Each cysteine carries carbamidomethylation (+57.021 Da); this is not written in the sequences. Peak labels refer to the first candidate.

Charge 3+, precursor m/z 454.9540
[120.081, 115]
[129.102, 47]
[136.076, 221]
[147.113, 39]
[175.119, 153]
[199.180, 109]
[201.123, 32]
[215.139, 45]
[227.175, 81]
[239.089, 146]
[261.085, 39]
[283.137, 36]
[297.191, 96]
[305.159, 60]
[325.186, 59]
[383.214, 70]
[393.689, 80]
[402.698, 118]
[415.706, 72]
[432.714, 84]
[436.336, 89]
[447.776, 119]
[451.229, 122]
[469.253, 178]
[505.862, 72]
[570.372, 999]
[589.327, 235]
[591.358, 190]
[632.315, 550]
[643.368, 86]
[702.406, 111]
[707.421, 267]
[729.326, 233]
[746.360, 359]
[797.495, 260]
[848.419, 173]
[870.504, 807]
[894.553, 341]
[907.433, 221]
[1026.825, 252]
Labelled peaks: {"y1": 175.119, "y5": 570.372, "y8": 797.495, "y9": 894.553, "y9^2": 447.776, "b2": 227.175, "a2": 199.180, "internal PGAV": 325.186}
Potential peptides:
1. LLEIPGAVPAVKR (prob. 0.90)
Modified residues: none; Formula: C63H111N17O16; Calculated mass: 1361.8395 Da; Protein match: ARID domain-containing protein (CHLRE_12g508050v5, A0A2K3D2T6); Taxon: Chlamydomonas reinhardtii; Precursor neutral mass: 1361.840 Da

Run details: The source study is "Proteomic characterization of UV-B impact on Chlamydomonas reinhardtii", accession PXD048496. The sample material stems from Chlamydomonas reinhardtii. Sample conditions: material: cells, membrane-enriched pellet; treatment: control (UV-B blocked); time: 16 h; medium: High Salt Medium. Protease: trypsin. The mass spectrometer used for acquisition was Q Exactive HF.